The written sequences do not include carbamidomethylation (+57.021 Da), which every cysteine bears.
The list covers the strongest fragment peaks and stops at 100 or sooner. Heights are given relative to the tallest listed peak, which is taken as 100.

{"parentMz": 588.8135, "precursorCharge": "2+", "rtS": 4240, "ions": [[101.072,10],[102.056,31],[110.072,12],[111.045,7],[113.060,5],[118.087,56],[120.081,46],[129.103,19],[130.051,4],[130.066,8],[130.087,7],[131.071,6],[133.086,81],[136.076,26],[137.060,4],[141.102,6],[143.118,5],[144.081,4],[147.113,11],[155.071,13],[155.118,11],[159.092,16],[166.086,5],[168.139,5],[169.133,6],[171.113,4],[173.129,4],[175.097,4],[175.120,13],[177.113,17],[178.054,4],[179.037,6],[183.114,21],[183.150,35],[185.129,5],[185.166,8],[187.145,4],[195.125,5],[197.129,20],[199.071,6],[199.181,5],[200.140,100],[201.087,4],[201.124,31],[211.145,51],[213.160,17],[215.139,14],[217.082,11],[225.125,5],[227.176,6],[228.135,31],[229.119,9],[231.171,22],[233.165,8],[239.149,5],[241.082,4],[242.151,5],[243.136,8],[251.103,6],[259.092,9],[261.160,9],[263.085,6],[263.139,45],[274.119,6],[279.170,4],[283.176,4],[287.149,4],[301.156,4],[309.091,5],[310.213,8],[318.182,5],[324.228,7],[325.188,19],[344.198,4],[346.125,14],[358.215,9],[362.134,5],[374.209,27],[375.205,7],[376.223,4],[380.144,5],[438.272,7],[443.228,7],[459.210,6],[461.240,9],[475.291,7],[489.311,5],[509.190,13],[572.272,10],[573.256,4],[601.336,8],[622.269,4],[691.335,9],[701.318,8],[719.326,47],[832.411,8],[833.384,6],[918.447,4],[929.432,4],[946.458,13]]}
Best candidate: NLPIYSEEIV
Confidence: very strong, 99%
Theoretical neutral mass: 1175.6074 Da
Precursor mass error: +4.3 ppm
Share of listed intensity explained: 36%
Backbone bonds with an ion: 6 of 9
Species: Homo sapiens
Neutral mass: 1175.612 Da
Marked peaks: immonium E = 102.056; y1 = 118.087; immonium Y = 136.076; a2 = 200.140; y2-H2O = 213.160; b2 = 228.135; y2 = 231.171; LPI internal = 324.228; b3 = 325.188; SEE internal = 346.125; YSE-H2O internal = 362.134; PIY internal = 374.209; YSE internal = 380.144; b4 = 438.272; SEEI internal = 459.210; PIYS internal = 461.240; YSEE internal = 509.190; b5 = 601.336; PIYSEE internal = 719.326; b8-NH3 = 929.432; b8 = 946.458

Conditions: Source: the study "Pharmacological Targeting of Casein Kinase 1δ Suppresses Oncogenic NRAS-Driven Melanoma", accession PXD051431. Sample from Homo sapiens. The sample: strain: SK-MEL-103; material: cells; treatment: bait: FLAG-S-NRAS Q61R; extract: tandem affinity purification (anti-FLAG then S-protein). Protease used: trypsin. Fragmentation was carried out by HCD, with Q Exactive as the instrument.